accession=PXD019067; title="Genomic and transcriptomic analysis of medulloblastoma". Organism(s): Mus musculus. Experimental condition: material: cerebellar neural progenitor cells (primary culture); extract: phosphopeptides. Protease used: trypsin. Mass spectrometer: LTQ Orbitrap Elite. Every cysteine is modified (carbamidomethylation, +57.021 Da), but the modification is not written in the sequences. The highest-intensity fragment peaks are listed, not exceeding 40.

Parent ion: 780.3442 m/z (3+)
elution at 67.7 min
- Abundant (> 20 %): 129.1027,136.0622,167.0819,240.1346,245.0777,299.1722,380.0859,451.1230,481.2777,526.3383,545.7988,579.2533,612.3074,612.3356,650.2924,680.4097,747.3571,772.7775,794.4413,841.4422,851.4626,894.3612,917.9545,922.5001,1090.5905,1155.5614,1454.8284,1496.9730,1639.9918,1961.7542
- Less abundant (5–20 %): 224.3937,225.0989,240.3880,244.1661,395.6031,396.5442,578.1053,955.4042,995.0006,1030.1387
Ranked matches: {"KVAQVLSCEGEDEDEAPGT[Phospho]PK": "90%"}
Modified residues: phosphorylation on T19
Formula: C93H152N25O41PS
Intensity explained: 22%
Cleavages seen: 5 of 20
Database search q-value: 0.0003
Order taken from the database: K1-V5, L6-E13, D14-E15, P17-T19, P20-K21
What each peak is: y2 at 244.1661, y5 at 579.2533, y6 at 650.2924, y8 at 894.3612, b5 at 526.3383, y1-H2O at 129.1027, y5-H3PO4 at 481.2777